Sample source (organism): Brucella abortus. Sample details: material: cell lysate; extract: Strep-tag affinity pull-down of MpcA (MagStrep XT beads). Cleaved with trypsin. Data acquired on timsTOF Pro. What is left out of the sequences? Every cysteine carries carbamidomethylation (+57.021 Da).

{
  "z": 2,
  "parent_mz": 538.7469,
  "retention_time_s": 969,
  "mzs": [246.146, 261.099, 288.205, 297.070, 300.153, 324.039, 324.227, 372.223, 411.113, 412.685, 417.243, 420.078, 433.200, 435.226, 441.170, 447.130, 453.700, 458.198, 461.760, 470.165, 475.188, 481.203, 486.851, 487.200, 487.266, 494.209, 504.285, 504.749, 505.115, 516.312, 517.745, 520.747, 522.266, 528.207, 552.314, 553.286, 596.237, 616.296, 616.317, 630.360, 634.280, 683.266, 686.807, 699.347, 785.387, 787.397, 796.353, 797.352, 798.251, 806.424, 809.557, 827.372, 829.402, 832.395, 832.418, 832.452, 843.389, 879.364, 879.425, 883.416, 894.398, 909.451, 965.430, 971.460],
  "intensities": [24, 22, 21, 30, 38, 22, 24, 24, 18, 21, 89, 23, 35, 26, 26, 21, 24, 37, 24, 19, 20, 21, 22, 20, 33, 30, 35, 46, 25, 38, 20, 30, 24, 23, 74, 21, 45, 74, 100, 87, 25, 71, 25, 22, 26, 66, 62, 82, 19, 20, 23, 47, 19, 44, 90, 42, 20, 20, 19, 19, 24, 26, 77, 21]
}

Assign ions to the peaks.
288.205  y2
417.243  y3
447.130  b4
516.312  y4
630.360  y5
832.418  y7

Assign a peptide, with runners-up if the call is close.
DESDNVELR, very strong, 99%

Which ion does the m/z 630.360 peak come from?
The annotation at m/z 630.360 is y5, which stands for the last 5 residues (NVELR), charge 1+.